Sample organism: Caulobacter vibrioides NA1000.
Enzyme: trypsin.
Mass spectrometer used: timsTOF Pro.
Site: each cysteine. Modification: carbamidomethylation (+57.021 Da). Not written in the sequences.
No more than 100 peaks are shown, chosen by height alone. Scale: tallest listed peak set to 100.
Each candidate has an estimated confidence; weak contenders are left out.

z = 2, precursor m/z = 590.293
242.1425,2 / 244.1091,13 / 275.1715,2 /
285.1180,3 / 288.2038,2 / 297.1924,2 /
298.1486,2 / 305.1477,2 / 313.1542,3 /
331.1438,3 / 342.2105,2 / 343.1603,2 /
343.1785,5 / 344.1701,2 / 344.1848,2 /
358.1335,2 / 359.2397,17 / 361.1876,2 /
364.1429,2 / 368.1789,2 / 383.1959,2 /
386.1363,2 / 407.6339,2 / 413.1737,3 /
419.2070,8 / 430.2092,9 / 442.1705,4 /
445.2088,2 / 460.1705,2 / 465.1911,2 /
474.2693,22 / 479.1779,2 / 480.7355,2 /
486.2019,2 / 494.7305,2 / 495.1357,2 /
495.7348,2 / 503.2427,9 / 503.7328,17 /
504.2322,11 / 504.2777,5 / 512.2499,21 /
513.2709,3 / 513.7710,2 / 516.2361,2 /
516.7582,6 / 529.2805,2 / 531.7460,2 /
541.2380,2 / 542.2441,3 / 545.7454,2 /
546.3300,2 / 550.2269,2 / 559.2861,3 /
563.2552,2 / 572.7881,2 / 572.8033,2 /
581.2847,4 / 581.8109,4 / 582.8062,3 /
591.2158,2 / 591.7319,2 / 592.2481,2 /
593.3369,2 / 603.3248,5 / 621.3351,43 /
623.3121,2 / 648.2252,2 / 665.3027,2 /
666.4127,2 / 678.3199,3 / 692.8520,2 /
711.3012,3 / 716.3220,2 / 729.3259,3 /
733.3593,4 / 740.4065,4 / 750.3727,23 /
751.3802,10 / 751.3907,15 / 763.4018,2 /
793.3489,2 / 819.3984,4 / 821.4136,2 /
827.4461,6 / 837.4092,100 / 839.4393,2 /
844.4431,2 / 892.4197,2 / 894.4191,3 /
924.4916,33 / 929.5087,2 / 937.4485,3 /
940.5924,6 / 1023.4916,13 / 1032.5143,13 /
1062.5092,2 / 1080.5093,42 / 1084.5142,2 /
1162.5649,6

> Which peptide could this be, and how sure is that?
1) VGWSEFDAIR - 99%

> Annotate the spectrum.
y2 +IR	288.2038
y3 +A	359.2397
y4 +D	474.2693
y5 +F	621.3351
y6 +E	750.3727
y7 +S	837.4092
y7 2+	419.2070
y8 +W	1023.4916
y8 2+	512.2499
y9 +G	1080.5093
b3 +VGW	343.1785
b4 +S	430.2092
y3-NH3	342.2105
y5-H2O	603.3248
y6-NH3	733.3593
y7-H2O	819.3984
y8-H2O 2+	503.2427
y8-NH3 2+	503.7328
y9-H2O	1062.5092
y9-H2O 2+	531.7460
b5-H2O	541.2380
precursor-H2O 2+	581.2847
internal GW	244.1091
internal SEFD	479.1779
internal WSEF	550.2269
b3 isotope	344.1848
y8-NH3 2+ isotope	504.2322
y6 isotope	751.3802
Likely co-fragmented peptide: GPTPSFTGFIR, 2+, precursor 590.31. Ions: y5 593.3369, y6 740.4065, y7 827.4461, b9 892.4197, y8 924.4916